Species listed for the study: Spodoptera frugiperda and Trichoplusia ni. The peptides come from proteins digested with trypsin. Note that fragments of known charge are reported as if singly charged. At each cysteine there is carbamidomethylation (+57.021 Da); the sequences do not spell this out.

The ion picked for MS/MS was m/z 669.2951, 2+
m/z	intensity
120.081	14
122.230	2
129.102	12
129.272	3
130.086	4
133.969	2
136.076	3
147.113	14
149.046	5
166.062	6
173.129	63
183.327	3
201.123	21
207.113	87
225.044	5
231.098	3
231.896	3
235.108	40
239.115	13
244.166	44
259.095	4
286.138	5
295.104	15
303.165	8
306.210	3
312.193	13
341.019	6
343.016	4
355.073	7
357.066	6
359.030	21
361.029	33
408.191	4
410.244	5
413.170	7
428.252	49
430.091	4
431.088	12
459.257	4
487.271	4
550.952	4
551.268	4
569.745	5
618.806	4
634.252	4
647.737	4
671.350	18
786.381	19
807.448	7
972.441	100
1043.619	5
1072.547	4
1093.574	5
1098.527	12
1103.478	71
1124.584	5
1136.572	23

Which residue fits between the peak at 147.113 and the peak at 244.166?
It works out to 97.053, which fits proline (P) (residue mass 97.053).

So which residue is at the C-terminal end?
Lysine, written K.

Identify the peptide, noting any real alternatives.
SFMGEDGWPSPK
Posterior probability: 0.99

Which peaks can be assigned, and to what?
147.113 y1 +K; 244.166 y2 +P; 428.252 y4 +PS; 671.350 y6 +GW; 786.381 y7 +D; 972.441 y9 +GE; 1103.478 y10 +M; 235.108 b2 +SF; 129.102 y1-H2O; 130.086 y1-NH3; 410.244 y4-H2O; 207.113 a2; 120.081 F immonium

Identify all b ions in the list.
b2.

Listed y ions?
y1, y2, y4, y6, y7, y9 and y10.